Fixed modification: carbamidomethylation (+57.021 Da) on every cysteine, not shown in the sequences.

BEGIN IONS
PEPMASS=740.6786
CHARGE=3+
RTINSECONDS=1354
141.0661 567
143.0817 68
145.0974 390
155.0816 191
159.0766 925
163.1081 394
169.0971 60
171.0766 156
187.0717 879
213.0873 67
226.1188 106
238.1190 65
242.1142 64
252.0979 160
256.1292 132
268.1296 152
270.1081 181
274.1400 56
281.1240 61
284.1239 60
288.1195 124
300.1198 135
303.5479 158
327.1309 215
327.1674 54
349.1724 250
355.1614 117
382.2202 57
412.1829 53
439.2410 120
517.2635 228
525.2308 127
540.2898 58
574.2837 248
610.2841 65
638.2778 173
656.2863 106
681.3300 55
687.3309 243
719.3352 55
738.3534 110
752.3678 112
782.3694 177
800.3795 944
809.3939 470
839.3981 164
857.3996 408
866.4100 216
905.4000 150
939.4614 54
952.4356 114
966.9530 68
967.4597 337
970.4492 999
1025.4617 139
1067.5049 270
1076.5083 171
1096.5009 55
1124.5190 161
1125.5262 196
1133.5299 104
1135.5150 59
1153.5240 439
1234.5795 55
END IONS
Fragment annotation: nothing assigned
Leading candidate: not identified

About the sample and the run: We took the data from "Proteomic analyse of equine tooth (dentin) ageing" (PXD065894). The analysed material came from Equus caballus. Sample conditions: material: dentin. Cleaved with trypsin. Instrument of acquisition: Q Exactive HF.